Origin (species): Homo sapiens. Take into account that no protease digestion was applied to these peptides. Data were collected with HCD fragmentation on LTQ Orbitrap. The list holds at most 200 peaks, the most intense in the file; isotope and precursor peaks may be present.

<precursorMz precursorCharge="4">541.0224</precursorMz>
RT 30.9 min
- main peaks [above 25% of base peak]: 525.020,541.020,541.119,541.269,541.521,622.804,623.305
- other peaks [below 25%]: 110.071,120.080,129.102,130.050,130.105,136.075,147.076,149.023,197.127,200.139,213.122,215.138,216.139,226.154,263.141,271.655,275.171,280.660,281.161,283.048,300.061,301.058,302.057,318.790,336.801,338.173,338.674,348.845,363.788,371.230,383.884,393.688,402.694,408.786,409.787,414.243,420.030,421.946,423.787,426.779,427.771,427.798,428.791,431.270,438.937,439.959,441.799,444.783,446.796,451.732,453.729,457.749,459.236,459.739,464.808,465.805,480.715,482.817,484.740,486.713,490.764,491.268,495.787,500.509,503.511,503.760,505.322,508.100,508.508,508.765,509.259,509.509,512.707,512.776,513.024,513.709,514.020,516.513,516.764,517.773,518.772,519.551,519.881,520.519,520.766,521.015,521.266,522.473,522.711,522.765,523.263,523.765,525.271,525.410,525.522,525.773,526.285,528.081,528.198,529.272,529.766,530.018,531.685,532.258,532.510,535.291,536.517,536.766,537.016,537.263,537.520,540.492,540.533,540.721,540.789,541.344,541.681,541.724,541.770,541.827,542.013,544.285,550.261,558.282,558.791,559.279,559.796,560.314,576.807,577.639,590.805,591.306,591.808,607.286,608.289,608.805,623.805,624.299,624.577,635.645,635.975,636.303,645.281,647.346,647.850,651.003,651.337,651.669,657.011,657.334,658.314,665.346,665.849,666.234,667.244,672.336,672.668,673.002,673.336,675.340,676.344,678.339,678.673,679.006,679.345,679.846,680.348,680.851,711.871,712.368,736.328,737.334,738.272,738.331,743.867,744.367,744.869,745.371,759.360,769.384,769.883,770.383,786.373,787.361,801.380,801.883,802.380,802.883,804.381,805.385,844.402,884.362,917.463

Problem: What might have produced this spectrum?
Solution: VRQVREM(+15.99)EAELEDERKQ, very strong, 99%

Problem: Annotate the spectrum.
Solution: 147.076 -> y1, 275.171 -> y2, 431.270 -> y3, 216.139 -> y3^2, 560.314 -> y4, 280.660 -> y4^2, 675.340 -> y5, 338.173 -> y5^2, 804.381 -> y6, 402.694 -> y6^2, 917.463 -> y7, 459.236 -> y7^2, 522.765 -> b8^2, 348.845 -> b8^3, 558.282 -> b9^2, 622.804 -> b10^2, 679.345 -> b11^2, 743.867 -> b12^2, 801.380 -> b13^2, 672.336 -> b16^3, 130.050 -> y1-17, 414.243 -> y3-17, 271.655 -> y4-18^2, 657.334 -> y5-18, 658.314 -> y5-17, 786.373 -> y6-18, 787.361 -> y6-17, 393.688 -> y6-18^2, 120.080 -> b2-17^2, 525.020 -> p-64^4, 536.517 -> p-18^4, 536.766 -> p-17^4, 541.020 -> p^4, 529.272 -> internal DERK, 281.161 -> y4^2 iso1, 338.674 -> y5^2 iso1, 459.739 -> y7^2 iso1, 523.263 -> b8^2 iso1, 523.765 -> b8^2 iso2, 525.271 -> p-64^4 iso1, 525.522 -> p-64^4 iso2, 525.773 -> p-64^4 iso3, 537.016 -> p-17^4 iso1, 537.263 -> p-17^4 iso2, 541.269 -> p^4 iso1, 541.521 -> p^4 iso2, 541.770 -> p^4 iso3, 623.305 -> b10^2 iso1, 623.805 -> b10^2 iso2, 672.668 -> b16^3 iso1, 673.002 -> b16^3 iso2, 673.336 -> b16^3 iso3, 676.344 -> y5 iso1, 679.846 -> b11^2 iso1, 680.348 -> b11^2 iso2, 680.851 -> b11^2 iso3, 744.367 -> b12^2 iso1, 744.869 -> b12^2 iso2, 745.371 -> b12^2 iso3, 801.883 -> b13^2 iso1, 802.380 -> b13^2 iso2, 802.883 -> b13^2 iso3, 805.385 -> y6 iso1

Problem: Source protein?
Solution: Myosin-9 (MYH9, P35579), residues 1588 to 1604.

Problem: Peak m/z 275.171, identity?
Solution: m/z 275.171 represents y2, namely the last 2 residues (KQ), charge 1+.